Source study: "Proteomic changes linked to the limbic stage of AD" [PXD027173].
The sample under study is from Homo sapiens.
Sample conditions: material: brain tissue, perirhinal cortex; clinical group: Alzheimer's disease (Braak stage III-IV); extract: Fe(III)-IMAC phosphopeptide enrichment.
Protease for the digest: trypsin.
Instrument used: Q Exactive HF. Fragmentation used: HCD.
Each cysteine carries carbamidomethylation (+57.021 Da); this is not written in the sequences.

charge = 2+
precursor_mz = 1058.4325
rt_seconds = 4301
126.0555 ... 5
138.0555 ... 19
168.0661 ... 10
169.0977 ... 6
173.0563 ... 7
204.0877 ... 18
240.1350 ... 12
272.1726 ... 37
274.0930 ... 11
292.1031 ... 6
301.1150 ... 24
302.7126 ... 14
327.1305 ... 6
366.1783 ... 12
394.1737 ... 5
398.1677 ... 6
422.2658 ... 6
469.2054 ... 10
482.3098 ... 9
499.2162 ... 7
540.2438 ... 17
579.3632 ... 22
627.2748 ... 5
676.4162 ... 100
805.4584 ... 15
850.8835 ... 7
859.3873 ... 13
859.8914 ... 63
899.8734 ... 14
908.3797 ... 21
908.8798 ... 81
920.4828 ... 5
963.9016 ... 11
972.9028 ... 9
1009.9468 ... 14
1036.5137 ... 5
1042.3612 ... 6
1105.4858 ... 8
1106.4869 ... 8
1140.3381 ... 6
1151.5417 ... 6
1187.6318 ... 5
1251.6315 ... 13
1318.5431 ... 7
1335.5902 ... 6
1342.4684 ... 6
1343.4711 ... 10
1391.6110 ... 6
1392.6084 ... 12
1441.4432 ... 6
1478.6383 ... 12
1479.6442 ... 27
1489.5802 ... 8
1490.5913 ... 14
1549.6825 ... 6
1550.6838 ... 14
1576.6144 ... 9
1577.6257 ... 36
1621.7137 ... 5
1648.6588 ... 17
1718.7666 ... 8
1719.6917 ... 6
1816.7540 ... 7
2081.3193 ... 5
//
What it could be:
* GDQPAASGDS(+79.97)DDDEPPPLPR, probability 99%
Modified residues: phosphorylation on S10 | Precursor error: +3.5 ppm | Explained intensity: 40% | Bond coverage: 12 of 19 | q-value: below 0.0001 | Protein's organism: Homo sapiens | Precursor neutral mass: 2114.850 Da | Residues whose order the peaks leave open: G1-D2, G8-D12, P17-L18, P19-R20
Peaks accounted for: 272.17 y2 +PR, 482.31 y4 +PL, 579.36 y5 +P, 676.42 y6 +P, 805.46 y7 +E, 920.48 y8 +D, 1489.58 y13, 1576.61 y14 +S, 908.38 y17 2+ +PAA, 173.06 b2 +GD, 301.12 b3 +Q, 398.17 b4 +P, 469.21 b5 +A, 540.24 b6 +A, 627.27 b7 +S, 1391.61 y13-H3PO4, 1478.64 y14-H3PO4, 1549.68 y15-H3PO4, 859.39 y17-H3PO4 2+, 963.90 y18-NH3 2+, 1342.47 b14-H3PO4, 240.14 internal PAA, 499.22 internal PAASGD